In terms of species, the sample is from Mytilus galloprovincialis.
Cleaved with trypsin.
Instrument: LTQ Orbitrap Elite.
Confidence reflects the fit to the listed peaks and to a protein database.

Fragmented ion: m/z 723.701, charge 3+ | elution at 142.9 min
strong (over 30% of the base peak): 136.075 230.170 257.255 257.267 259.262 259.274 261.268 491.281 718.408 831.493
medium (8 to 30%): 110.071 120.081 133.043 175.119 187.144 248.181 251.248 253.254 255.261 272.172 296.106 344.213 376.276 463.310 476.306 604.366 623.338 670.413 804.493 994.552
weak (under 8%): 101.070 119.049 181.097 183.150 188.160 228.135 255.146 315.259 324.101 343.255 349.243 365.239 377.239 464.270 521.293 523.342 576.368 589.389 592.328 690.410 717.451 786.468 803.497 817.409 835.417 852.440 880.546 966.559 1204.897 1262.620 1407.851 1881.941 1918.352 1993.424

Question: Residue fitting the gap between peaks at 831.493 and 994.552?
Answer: Measured gap 163.059 versus residue mass 163.063: a match to tyrosine (Y).

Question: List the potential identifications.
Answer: [TMT6plex]-NFLNLYC[Carbamidomethyl]YQTC[Carbamidomethyl]SK[TMT6plex] (confident, 99%)

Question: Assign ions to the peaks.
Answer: b4+ 718.41, Imm-Y 136.08, tag ion 230.17, b5+ 831.49, b2+ 491.28, b3+ 604.37, y3+ 623.34, b1+ 344.21, y2+ 463.31, y1+ 376.28, Imm-C(cam) 133.04, Imm-F 120.08, b6+ 994.55, Imm-Q 101.07, a3+ 576.37, a4+ 690.41, y5-NH3+ 835.42, a5+ 803.50, a6+ 966.56, y5+ 852.44

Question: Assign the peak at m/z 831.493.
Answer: The identity of the m/z 831.493 peak is b5+: the first 5 residues (NFLNL), charge 1+.